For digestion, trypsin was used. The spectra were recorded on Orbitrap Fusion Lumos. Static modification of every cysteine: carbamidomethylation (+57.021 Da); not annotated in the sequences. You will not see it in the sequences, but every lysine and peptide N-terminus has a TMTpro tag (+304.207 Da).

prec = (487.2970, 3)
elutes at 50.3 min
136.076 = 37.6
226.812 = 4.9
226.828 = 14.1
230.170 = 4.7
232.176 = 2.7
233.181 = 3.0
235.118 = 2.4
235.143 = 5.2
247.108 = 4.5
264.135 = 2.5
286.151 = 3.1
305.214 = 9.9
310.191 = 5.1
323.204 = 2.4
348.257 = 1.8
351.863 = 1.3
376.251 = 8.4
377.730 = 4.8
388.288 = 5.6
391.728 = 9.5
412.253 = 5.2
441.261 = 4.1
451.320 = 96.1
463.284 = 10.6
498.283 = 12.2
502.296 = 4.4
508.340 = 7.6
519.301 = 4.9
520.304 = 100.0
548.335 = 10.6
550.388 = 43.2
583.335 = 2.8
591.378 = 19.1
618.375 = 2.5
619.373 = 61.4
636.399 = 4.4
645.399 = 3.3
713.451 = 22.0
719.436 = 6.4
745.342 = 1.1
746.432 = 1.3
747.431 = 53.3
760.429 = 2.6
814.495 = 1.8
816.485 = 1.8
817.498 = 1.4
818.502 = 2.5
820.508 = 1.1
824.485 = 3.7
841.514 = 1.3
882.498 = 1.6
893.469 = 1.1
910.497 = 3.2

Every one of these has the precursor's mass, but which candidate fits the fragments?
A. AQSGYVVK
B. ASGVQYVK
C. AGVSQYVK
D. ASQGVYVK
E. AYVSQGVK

Chosen: B (ASGVQYVK).

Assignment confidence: confident, 99%
Annotation: imm Y = 136.076, tag ion = 305.214, a1 = 348.257, b1 = 376.251, y1 = 451.320, b2 = 463.284, b3-H2O = 502.296, b3 = 520.304, y2 = 550.388, a4 = 591.378, b4 = 619.373, y3 = 713.451, a5 = 719.436, b5 = 747.431, y4-NH3 = 824.485, y4 = 841.514, a6 = 882.498, b6-NH3 = 893.469, b6 = 910.497